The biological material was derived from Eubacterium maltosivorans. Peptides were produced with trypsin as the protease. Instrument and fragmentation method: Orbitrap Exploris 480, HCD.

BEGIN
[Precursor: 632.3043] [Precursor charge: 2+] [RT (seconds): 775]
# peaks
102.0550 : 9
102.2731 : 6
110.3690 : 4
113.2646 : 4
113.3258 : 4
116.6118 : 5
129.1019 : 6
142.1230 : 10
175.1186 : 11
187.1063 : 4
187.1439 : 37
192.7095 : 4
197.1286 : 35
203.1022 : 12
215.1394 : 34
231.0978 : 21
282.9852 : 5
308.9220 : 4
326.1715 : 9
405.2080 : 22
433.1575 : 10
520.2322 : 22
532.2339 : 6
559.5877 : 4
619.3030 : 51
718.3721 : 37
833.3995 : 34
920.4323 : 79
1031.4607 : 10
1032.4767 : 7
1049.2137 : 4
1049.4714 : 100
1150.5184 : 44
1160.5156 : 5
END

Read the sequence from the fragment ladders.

Converting the precursor at m/z 632.3043 (2+) to neutral mass gives 1262.594 Da.

Series: y; read from: C-terminus; start: water plus a proton (19.018):
y1 175.1186: +156.1008 = R
y3 405.2080: +230.0894 = a gap that could be E + T, or M + V
y4 520.2322: +115.0242 = D
y5 619.3030: +99.0708 = V
y6 718.3721: +99.0691 = V
y7 833.3995: +115.0274 = D
y8 920.4323: +87.0328 = S
y9 1049.4714: +129.0391 = E
y10 1150.5184: +101.0470 = T
The last y ion falls 113.08 short of MH+, which corresponds to L/I

What the steps support is LTESDVVD{230.0894}R; they leave the rest open. Mass does not tell L from I, so L stands for either.

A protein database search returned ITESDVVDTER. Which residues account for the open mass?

- TE: calculated 230.090, observed 230.0894
Peptide mass: 1262.599 Da (calculated).

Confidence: 99%
Assigned peaks: 175.1186 y1 | 405.2080 y3 | 520.2322 y4 | 619.3030 y5 | 718.3721 y6 | 833.3995 y7 | 920.4323 y8 | 1049.4714 y9 | 1150.5184 y10 | 215.1394 b2 | 1031.4607 y9-H2O | 197.1286 b2-H2O | 326.1715 b3-H2O | 187.1439 a2 | 203.1022 int(TE-CO) | 231.0978 int(TE) | 433.1575 int(TESD) | 102.0550 imm(E)